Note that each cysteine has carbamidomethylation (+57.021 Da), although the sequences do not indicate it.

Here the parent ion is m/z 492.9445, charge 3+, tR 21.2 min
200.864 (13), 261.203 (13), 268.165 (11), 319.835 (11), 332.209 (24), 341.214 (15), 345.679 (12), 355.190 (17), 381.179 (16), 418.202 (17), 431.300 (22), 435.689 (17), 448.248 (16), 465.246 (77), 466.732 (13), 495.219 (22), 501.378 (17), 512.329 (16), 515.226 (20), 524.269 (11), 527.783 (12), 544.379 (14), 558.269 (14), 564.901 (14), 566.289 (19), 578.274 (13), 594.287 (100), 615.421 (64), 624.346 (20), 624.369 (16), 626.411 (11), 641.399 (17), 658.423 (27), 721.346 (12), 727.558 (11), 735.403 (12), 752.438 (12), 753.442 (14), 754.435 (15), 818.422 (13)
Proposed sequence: HLVDEPQNLIK(carb)K, 25% / HLVDEPQNLIKK(carb), 15%
Too few site-determining ions to place the modification firmly.
Peak annotations (best match):
| m/z | ion |
|---|---|
| 332.21 | b3-18 |
| 431.30 | y3 |
| 465.25 | b4 |
| 544.38 | y4 |
| 566.29 | a5 |
| 594.29 | b5 |
| 641.40 | y5-17 |
| 658.42 | y5 |

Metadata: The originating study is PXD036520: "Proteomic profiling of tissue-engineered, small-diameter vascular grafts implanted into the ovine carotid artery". Origin (species): Ovis aries. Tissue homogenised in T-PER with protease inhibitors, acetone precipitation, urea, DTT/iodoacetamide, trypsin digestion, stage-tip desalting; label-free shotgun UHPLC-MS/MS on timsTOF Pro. The proteins underwent trypsin digestion. The instrument in this experiment was timsTOF Pro.